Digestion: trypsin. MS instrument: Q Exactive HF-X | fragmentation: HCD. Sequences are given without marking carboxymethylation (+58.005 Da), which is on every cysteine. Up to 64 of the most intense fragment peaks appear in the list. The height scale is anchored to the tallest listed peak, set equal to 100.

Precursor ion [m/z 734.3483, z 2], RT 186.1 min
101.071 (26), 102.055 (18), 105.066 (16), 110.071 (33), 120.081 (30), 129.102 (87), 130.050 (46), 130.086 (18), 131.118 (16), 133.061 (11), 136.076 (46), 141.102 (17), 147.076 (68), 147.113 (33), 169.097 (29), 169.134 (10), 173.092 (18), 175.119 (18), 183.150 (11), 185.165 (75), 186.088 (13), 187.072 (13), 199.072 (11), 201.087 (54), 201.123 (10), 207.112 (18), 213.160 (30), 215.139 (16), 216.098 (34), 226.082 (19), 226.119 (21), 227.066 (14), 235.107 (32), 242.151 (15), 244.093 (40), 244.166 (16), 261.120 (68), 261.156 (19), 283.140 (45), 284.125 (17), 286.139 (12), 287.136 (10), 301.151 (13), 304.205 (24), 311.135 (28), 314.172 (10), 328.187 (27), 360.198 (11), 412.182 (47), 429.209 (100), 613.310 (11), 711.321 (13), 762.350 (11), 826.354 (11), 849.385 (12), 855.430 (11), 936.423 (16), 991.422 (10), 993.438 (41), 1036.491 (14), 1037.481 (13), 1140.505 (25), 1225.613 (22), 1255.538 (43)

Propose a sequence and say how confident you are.
IVDFGSSCQLGQR [high]

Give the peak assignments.
y1 at 175.119, y3 at 360.198, y6 at 762.350, y7 at 849.385, y8 at 936.423, y9 at 993.438, y10 at 1140.505, y11 at 1255.538, b2 at 213.160, b3 at 328.187, a2 at 185.165, Imm-Q at 101.071, Imm-F at 120.081